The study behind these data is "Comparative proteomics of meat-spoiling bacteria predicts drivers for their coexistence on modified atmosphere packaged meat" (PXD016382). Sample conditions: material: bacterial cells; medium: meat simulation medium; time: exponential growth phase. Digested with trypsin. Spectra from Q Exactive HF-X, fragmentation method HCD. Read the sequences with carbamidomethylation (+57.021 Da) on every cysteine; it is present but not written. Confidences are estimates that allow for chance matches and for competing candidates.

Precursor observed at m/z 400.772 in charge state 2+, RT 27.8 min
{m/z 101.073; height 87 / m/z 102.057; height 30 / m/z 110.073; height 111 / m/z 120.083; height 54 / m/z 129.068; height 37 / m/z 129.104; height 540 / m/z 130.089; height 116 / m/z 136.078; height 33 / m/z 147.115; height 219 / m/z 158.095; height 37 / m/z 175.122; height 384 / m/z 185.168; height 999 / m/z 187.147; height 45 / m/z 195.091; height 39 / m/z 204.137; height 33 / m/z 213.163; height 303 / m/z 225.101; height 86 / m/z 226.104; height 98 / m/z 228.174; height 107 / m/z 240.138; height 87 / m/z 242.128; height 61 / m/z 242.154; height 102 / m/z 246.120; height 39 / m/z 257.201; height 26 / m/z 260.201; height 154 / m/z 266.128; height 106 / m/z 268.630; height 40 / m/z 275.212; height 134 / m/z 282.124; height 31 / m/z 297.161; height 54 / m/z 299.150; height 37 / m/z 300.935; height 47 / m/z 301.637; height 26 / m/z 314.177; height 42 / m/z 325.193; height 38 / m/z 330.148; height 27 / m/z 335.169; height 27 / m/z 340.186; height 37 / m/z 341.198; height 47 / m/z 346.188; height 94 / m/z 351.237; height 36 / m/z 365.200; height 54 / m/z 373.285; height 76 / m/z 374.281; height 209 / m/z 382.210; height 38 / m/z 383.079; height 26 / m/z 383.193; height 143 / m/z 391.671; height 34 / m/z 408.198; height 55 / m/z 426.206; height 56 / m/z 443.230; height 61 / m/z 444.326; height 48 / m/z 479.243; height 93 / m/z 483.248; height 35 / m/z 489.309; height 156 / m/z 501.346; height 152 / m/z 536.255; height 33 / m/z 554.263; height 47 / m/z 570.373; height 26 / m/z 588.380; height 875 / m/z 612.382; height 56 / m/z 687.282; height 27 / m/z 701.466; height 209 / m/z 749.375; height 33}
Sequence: VIVDVKK 0.99
Chemical formula: C37H69N9O10; Calculated monoisotopic mass: 799.5167 Da; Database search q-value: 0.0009; Precursor neutral mass: 799.529 Da
Peak assignments: 147.115 (y(1) +K), 275.212 (y(2) +K), 374.281 (y(3) +V), 489.309 (y(4) +D), 588.380 (y(5) +V), 701.466 (y(6) +I), 351.237 (y(6)++), 213.163 (b(2) +VI), 129.104 (y(1)-H2O), 130.089 (y(1)-NH3), 257.201 (y(2)-H2O), 570.373 (y(5)-H2O), 185.168 (a(2)), 228.174 (int. VK), 314.177 (int. VDV)